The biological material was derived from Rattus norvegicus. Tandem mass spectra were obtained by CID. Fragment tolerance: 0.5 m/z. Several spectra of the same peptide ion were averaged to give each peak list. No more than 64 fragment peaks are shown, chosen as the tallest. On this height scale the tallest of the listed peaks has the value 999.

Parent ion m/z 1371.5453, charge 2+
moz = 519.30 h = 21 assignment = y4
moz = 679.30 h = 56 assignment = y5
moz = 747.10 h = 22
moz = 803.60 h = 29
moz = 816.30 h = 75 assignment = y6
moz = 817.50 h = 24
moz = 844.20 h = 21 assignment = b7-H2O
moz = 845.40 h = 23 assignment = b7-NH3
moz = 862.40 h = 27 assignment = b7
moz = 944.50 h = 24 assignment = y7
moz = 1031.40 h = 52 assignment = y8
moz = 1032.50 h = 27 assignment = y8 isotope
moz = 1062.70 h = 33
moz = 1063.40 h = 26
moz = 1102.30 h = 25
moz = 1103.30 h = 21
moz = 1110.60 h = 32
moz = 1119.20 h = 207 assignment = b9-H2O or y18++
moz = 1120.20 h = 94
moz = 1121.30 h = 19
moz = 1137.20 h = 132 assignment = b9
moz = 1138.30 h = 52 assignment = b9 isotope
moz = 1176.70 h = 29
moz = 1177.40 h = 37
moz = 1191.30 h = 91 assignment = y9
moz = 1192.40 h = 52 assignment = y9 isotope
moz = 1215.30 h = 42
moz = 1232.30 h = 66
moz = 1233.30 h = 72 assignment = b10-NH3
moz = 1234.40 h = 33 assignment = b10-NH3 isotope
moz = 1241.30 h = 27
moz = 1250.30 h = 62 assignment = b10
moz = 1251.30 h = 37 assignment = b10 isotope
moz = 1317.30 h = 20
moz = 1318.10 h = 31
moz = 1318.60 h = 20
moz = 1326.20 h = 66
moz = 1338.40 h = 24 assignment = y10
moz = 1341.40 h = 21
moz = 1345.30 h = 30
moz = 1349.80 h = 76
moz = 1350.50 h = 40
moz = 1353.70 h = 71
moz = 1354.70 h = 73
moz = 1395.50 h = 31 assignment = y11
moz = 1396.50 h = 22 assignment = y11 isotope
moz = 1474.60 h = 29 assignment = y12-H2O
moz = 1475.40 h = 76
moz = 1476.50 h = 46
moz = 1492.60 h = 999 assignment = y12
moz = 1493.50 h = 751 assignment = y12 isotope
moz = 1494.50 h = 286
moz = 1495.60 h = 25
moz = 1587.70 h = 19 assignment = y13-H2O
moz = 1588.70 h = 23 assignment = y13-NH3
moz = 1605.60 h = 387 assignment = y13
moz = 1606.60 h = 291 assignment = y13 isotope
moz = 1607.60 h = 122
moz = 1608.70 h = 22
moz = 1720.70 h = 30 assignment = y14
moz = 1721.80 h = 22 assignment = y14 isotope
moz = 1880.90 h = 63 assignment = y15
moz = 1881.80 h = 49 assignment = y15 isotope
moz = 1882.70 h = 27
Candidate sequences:
1) TC[+57.0215]EDINEC[+57.0215]DIPGFC[+57.0215]SQHC[+57.0215]VNMR (prob. 0.99)
PTMs: carbamidomethylation on C2, carbamidomethylation on C8, carbamidomethylation on C14 and carbamidomethylation on C18; Formula: C108H168N34O40S5; Monoisotopic mass: 2741.0761 Da; Bonds covered: 12 of 21; Protein's organism: Rattus norvegicus; Stretches of unproven order: T1-E7, V19-R22